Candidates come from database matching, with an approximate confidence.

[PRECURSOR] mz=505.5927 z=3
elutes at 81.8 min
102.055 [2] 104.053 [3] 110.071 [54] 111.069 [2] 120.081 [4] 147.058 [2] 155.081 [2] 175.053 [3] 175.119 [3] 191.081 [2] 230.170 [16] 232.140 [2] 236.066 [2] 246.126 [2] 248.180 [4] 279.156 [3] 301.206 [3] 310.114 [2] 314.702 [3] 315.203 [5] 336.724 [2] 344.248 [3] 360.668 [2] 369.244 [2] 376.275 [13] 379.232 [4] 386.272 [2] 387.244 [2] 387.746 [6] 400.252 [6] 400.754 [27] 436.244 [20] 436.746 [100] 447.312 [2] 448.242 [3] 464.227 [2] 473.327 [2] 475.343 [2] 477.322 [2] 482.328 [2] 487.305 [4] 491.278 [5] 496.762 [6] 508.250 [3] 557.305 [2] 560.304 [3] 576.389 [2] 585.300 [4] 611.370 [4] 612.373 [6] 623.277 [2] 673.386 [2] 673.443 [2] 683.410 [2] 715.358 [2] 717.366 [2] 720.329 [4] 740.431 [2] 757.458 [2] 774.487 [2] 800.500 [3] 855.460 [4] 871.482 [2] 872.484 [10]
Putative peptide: (+229.16)-MSHLPPDFEGR
Estimated confidence: 0.99
Not ruled out: none
Calculated mass: 1513.7550 Da; Error: +0.8 ppm; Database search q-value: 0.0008; Protein match: Vacuolar protein sorting-associated protein 28 homolog (Vps28, Q9D1C8); Taxon: Mus musculus; Precursor neutral mass: 1513.756 Da; Order not shown by the fragments: M1-S2, L4-P5, F8-E9
Fragment ions: imm. E at 102.055, imm. M at 104.053, imm. H at 110.071, imm. F at 120.081, y(1) at 175.119, whole tag at 230.170, y(2) at 232.140, y(6)^2 at 360.668, b(2) at 448.242, y(4) at 508.250, a(3) at 557.305, b(3) at 585.300, y(5) at 623.277, y(6) at 720.329

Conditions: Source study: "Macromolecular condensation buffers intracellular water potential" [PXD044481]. The analysed material came from Mus musculus. Sample details: material: primary lung fibroblasts; tmt channels: control, hypoosmotic, hyperosmotic, low temperature, high temperature (duplicates) mixed in one run. The protease used was trypsin. Spectra were acquired by HCD fragmentation; the instrument was Q Exactive.